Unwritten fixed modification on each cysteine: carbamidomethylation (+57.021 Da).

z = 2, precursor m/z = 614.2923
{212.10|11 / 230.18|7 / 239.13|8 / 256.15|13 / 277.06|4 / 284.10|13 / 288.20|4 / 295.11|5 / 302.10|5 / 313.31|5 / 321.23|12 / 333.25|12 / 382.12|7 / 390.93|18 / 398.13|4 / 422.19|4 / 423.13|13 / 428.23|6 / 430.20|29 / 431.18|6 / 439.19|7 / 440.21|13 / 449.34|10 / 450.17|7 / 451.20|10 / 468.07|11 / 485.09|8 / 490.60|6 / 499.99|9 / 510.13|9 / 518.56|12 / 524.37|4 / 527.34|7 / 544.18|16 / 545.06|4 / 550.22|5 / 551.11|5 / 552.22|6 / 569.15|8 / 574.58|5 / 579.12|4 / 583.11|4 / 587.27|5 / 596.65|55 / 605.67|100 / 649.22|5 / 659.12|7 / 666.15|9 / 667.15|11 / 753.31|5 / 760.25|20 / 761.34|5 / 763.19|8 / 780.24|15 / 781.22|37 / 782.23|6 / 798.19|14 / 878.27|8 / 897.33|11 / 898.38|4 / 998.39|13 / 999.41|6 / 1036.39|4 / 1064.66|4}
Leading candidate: QTTHTDNPWK (confident, 99%)
Explained intensity: 59% | Taxon: Bacillus subtilis | Measured neutral mass: 1226.570 Da
Peak annotations: 605.67 = prec-H2O 2+, 781.22 = b(7)-NH3, 430.20 = y(3), 760.25 = y(6), 544.18 = y(4), 780.24 = b(7)-H2O, 798.19 = b(7), 998.39 = y(8), 440.21 = a(4) or y(7)-H2O 2+, 333.25 = y(2), 321.23 = y(5)-H2O 2+, 468.07 = b(4), 212.10 = b(2)-H2O, 667.15 = b(6)-NH3, 897.33 = y(7), 449.34 = y(7) 2+, 451.20 = b(4)-NH3, 666.15 = b(6)-H2O, 878.27 = b(8)-NH3, 569.15 = b(5), 659.12 = y(5), 999.41 = y(8) isotope, 782.23 = b(7)-NH3 isotope, 431.18 = y(3) isotope, 552.22 = b(5)-NH3, 761.34 = y(6) isotope, 550.22 = y(9) 2+, 545.06 = y(4) isotope, 898.38 = y(7) isotope

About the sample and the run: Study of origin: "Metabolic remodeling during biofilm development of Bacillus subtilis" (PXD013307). Sampled organism(s): Bacillus subtilis subsp. subtilis NCIB 3610 = ATCC 6051 = DSM 10. Conditions of this sample: strain: NCIB 3610; material: pellicle biofilm cells; time: 32 h. Peptides were generated by digestion with trypsin. MS/MS fragmentation: HCD. Fragment m/z values are accurate only to about 0.5.